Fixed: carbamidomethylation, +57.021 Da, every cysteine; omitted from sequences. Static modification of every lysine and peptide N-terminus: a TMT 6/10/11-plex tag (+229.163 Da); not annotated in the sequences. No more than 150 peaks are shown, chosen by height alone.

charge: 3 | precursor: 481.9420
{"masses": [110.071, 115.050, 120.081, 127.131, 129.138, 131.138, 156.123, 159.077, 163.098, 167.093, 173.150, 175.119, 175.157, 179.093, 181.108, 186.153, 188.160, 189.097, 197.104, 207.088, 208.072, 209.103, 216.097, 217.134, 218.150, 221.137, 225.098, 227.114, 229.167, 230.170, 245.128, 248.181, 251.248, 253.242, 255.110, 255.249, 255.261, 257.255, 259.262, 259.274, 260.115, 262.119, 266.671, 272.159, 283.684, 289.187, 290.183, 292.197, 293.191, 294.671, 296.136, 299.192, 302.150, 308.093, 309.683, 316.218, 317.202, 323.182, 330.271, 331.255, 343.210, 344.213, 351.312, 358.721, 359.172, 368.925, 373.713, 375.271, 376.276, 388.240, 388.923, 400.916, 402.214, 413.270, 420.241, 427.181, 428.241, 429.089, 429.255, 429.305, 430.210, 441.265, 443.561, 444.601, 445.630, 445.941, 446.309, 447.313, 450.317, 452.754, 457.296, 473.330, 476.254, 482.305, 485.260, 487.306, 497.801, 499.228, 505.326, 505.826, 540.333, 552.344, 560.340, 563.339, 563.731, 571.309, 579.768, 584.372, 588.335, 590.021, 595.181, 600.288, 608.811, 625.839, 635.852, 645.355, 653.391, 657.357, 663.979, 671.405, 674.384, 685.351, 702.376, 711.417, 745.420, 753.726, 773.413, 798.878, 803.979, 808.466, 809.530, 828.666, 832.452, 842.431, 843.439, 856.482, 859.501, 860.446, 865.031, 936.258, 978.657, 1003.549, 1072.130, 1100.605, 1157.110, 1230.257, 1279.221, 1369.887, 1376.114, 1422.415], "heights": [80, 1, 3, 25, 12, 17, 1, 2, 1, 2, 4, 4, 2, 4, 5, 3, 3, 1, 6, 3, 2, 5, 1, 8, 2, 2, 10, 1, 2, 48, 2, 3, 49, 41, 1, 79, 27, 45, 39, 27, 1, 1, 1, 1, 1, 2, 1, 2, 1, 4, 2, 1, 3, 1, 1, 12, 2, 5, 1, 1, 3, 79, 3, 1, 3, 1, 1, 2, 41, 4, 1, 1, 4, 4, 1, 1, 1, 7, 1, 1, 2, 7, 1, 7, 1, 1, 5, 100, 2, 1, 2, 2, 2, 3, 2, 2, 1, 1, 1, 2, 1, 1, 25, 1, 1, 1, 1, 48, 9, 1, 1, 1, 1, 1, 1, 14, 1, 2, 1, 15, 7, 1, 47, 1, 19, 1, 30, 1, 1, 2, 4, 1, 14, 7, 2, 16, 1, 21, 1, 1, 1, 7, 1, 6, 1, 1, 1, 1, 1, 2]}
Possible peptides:
1) NPFGGASHAK	99%
Molecular formula: C59[13C]8H104N16[15N]2O17
Calculated monoisotopic mass: 1442.8036 Da
Precursor error: +0.4 ppm
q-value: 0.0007
Fragment ions: 110.071 (imm. H); 115.050 (int GG); 120.081 (imm. F); 127.131 (reporter); 129.138 (reporter); 131.138 (reporter); 159.077 (int AS); 181.108 (int HA-CO); 197.104 (int SH-CO); 207.088 (int SH-H2O); 209.103 (int HA); 216.097 (int GAS); 217.134 (int PF-CO); 225.098 (int SH); 230.170 (cleaved tag); 245.128 (int PF); 262.119 (int FGG); 296.136 (int ASH); 302.150 (int PFG); 316.218 (a1); 344.213 (b1); 359.172 (int PFGG); 376.276 (y1); 413.270 (a2); 429.305 (y2-H2O); 430.210 (int PFGGA); 441.265 (b2); 447.313 (y2); 560.340 (a3); 571.309 (b3-NH3); 584.372 (y3); 588.335 (b3); 645.355 (b4); 653.391 (y4-H2O); 671.405 (y4); 674.384 (a5); 685.351 (b5-NH3); 702.376 (b5); 745.420 (a6); 773.413 (b6); 832.452 (a7); 842.431 (b7-H2O); 843.439 (b7-H2O isotope); 856.482 (y7); 860.446 (b7); 1003.549 (y8); 1100.605 (y9)

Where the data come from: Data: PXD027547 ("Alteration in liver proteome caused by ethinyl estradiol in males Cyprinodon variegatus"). The sample was prepared from Cyprinodon variegatus. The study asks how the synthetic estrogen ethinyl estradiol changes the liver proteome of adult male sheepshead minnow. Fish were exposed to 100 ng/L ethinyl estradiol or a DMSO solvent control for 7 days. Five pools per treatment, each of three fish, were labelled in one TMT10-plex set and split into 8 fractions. The sample: run type: fraction series; material: liver; sex: male; TMT mix: 5 ethinyl estradiol 100 ng/L pools and 5 solvent control (DMSO) pools; time: 7 days exposure. Cleavage enzyme: trypsin. Spectra were acquired on LTQ Orbitrap Elite.